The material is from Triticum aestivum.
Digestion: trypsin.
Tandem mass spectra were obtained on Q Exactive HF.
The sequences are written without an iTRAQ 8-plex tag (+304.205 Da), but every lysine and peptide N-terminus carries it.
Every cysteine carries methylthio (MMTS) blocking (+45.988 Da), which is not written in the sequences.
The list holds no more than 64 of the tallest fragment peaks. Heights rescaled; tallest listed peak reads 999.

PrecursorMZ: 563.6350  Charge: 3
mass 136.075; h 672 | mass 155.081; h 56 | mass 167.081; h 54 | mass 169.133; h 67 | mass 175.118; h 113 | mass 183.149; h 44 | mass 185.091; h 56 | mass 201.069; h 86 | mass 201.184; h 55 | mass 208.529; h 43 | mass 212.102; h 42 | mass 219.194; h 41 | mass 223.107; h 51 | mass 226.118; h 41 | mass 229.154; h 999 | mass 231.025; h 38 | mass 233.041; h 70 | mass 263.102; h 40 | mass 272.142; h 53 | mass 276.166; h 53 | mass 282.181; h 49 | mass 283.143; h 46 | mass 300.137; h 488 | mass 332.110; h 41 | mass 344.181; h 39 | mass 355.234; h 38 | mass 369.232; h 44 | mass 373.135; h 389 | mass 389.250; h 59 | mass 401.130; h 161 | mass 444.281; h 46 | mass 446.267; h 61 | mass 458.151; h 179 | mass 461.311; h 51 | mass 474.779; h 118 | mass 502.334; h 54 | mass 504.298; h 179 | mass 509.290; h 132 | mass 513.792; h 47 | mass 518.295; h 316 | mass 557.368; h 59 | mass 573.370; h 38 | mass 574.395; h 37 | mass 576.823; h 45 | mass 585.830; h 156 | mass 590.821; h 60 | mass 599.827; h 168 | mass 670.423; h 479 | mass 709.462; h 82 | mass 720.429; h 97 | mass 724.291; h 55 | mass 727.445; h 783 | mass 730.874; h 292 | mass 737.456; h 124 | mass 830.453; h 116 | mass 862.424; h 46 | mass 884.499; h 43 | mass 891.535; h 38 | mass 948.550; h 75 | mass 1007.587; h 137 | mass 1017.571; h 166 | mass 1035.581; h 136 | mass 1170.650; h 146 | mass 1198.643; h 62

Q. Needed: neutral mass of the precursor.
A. Mass (neutral) 1687.883 Da, computed as (m/z − 1.00728) × 3.

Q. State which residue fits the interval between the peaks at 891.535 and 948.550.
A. The spacing of 57.015 matches glycine (G), whose residue mass is 57.021.

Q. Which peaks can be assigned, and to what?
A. 229.154 y2 +PL, 344.181 y3 +D, 461.311 b1 +R, 574.395 b2 +L, 737.456 b3 +Y, 369.232 b3++, 891.535 b5 +PG, 446.267 b5++, 948.550 b6 +G, 474.779 b6++, 1035.581 b7 +S, 518.295 b7++, 1198.643 b8 +Y, 599.827 b8++, 730.874 b10++ +FD, 557.368 b2-NH3, 720.429 b3-NH3, 1017.571 b7-H2O, 509.290 b7-H2O++, 590.821 b8-H2O++, 709.462 a3, 1007.587 a7, 1170.650 a8, 155.081 int(PG), 212.102 int(PGG), 263.102 int(FD), 136.075 imm Y

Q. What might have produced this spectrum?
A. RLYPGGSYFDPL
Posterior probability: 0.99

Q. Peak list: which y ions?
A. y2 and y3.

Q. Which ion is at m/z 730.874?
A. Ion: b10++. m/z: 730.874. Corresponds to the first 10 residues (RLYPGGSYFD), charge 2+.

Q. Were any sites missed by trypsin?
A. Uncut after R1; total 1.

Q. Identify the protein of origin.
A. Chlorophyll a-b binding protein, chloroplastic (CAMPLR22A2D_LOCUS1931, A0A9R1J1J4), residues 211 to 222; number of other genes with the same peptide: 1.